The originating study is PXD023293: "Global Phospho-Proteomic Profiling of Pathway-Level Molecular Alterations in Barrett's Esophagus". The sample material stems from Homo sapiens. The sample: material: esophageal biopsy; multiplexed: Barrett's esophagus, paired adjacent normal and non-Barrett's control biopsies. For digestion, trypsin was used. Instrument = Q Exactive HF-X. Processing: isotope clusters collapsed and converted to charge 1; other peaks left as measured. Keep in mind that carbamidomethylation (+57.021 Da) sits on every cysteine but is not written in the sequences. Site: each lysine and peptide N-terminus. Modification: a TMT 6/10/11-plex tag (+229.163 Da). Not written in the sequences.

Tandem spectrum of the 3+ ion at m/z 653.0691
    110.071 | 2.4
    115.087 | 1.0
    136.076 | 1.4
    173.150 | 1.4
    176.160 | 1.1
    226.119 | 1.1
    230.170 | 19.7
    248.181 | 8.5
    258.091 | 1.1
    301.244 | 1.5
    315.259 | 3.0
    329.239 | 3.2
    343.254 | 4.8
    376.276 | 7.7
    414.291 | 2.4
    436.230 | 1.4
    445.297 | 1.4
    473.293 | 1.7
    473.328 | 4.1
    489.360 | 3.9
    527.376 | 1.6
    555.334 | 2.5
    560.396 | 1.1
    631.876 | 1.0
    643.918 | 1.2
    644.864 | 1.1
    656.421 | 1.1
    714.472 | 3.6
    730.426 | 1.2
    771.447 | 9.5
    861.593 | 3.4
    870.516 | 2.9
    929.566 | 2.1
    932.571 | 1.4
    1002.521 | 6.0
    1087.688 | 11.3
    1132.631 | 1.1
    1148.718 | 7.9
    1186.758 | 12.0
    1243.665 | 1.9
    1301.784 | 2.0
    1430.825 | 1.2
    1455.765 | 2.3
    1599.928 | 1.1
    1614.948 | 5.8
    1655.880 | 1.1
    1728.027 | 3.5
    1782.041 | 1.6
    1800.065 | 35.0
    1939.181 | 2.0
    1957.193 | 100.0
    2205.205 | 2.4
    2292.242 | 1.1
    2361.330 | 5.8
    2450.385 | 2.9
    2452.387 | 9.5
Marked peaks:
cleaved tag 230.17
a_1 315.26
b_1 343.25
y_1 376.28
b_2 414.29
b_3 527.38
b_4 656.42
b_5 771.45
y_3 861.59
b_6 870.52
y_5 1087.69
y_6 1186.76
y_7 1301.78
y_8 1430.83
y_10 1614.95
precursor 1957.19
Interpretation: IALEDVPEKQK
Confidence: 99%
Other possibilities: none
Chemical formula: C80[13C]12H156N17[15N]3O25
Precursor error: -0.5 ppm
Explained intensity: 58%
Cleavages seen: 8 of 10
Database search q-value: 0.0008
Source protein: mRNA cap guanine-N(7) methyltransferase (RNMT, O43148)
Position in protein: 129-139
Species: Homo sapiens
Precursor neutral mass: 1956.185 Da
Order taken from the database: P7-E8, K9-Q10